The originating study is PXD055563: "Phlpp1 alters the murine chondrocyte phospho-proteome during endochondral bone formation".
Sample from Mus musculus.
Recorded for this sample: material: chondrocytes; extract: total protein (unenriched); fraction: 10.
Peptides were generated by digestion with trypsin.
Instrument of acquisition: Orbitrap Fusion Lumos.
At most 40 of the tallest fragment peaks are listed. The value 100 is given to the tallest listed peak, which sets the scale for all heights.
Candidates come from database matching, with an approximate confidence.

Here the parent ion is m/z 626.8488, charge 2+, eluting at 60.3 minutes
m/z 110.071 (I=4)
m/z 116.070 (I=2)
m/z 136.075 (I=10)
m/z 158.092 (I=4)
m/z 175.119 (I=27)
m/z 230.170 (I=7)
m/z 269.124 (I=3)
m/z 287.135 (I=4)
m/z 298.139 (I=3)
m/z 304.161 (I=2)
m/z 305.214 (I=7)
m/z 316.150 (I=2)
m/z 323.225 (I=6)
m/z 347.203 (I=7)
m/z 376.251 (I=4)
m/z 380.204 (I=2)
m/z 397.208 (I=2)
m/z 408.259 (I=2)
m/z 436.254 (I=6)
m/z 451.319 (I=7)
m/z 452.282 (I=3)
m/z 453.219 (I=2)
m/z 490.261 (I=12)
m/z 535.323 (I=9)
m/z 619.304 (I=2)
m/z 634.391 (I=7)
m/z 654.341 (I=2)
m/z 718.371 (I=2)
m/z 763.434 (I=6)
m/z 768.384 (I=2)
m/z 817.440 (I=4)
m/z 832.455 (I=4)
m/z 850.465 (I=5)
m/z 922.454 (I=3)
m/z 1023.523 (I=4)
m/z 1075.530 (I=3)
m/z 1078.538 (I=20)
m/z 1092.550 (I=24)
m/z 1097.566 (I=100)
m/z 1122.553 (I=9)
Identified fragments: 175.119 [y1]; 304.161 [y2]; 490.261 [y4]; 619.304 [y5]; 718.371 [y6]; 817.440 [y7]; 436.254 [b1]; 535.323 [b2]; 634.391 [b3]; 763.434 [b4]; 850.465 [b5]; 158.092 [y1-NH3]; 287.135 [y2-NH3]; 832.455 [b5-H2O]; 408.259 [a1]; 298.139 [internal VES-H2O]; 316.150 [internal VES]; 305.214 [cleaved tag]
Best candidate: (tmtpro)-MVVESVER
Confidence: near certain, 99%
Mods: a TMTpro tag on the N-terminus
Formula: C47[13C]7H94N12[15N]2O17S
Calculated monoisotopic mass: 1251.6818 Da
Error: +1.0 ppm
Explained intensity: 33%
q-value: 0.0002
From protein: NGFI-A-binding protein 2 (Nab2, Q61127)
Protein positions: 244-251
Species: Mus musculus
Neutral mass: 1251.683 Da
Order not shown by the fragments: none